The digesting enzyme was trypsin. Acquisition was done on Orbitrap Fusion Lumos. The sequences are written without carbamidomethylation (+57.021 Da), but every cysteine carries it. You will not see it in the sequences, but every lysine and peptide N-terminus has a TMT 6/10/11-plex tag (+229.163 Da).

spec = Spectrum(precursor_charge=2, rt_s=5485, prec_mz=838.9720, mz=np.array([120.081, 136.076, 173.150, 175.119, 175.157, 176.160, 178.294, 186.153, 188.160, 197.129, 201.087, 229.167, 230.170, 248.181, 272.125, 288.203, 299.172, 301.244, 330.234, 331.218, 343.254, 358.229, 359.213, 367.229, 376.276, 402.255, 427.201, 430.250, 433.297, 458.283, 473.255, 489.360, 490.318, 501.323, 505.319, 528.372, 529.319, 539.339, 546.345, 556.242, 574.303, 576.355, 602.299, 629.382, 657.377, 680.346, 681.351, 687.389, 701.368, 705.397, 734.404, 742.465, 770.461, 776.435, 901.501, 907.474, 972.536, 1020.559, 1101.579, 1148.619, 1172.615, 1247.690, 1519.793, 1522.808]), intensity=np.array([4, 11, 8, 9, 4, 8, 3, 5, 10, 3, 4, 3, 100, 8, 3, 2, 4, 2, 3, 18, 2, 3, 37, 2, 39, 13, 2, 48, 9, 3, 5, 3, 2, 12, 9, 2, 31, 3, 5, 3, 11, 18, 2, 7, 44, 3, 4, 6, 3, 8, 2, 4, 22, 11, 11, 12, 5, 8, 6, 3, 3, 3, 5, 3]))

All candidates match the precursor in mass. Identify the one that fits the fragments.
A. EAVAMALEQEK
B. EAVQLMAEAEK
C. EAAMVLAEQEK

Option: B; peptide: EAVQLMAEAEK. b and y ions with a match: 8 for A, 18 for B and 6 for C.

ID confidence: 0.99
Marked peaks: 230.17: cleaved tag | 430.25: b2 | 657.38: b4 | 376.28: y1 | 359.21: b1 | 529.32: b3 | 770.46: b5 | 576.36: y3 | 331.22: a1 | 402.26: a2 | 501.32: a3 | 907.47: y6 | 901.50: b6 | 776.44: y5 | 505.32: y2 | 705.40: y4 | 1020.56: y7 | 629.38: a4 | 1101.58: b8 | 687.39: y4-H2O | 972.54: b7 | 742.47: a5 | 299.17: internal AVQ | 201.09: internal AE | 272.13: internal AEA | 1172.62: b9 | 1148.62: y8 | 1247.69: y9